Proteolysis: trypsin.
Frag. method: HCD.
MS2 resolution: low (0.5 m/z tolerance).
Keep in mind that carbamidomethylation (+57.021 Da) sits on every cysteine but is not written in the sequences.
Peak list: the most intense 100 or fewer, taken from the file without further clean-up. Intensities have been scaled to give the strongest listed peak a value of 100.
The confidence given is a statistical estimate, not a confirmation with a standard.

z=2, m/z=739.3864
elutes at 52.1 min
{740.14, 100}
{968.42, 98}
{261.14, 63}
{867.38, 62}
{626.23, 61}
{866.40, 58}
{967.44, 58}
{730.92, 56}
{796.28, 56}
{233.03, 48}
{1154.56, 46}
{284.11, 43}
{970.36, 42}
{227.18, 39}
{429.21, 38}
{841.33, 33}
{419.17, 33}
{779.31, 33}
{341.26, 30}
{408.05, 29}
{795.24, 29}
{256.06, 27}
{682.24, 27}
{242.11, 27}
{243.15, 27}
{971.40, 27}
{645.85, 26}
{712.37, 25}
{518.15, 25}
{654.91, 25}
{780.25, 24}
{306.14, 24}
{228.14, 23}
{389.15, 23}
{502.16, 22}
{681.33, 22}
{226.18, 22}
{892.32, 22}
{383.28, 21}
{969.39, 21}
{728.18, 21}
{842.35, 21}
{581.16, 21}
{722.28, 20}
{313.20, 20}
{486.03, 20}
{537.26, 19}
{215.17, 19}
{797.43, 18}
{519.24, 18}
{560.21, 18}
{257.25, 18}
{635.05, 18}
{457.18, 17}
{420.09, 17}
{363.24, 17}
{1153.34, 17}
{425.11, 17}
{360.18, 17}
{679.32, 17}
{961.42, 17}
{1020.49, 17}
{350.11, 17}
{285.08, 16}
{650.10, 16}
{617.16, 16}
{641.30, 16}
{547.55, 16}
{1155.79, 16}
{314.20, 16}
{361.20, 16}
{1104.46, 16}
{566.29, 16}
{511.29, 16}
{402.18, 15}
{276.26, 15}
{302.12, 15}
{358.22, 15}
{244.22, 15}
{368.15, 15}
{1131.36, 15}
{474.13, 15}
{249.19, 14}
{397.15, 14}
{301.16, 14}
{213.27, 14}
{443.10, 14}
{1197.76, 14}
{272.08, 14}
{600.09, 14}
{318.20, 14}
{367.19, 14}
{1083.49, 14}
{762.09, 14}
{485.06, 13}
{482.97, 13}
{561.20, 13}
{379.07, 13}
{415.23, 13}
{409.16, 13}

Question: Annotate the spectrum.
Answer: 626.23 = y10(2+), 866.40 = y7, 967.44 = y8, 1154.56 = b11-H2O, 419.17 = y3, 779.31 = b8-H2O, 795.24 = y6, 518.15 = y4, 306.14 = y2, 681.33 = y5, 1153.34 = y9, 511.29 = b5, 402.18 = y3-NH3

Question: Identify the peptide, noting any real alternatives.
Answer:
1. GIGPWTANYVLMR	confident, 99%

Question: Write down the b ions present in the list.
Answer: b5.

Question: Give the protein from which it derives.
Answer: DNA-3-methyladenine glycosylase (alkA, P37878), residues 234 to 246.

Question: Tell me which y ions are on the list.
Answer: y2, y3, y4, y5, y6, y7, y8, y9 and y10.

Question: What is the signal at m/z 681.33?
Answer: Ion: y5. m/z: 681.33. Corresponds to the last 5 residues (YVLMR), charge 1+.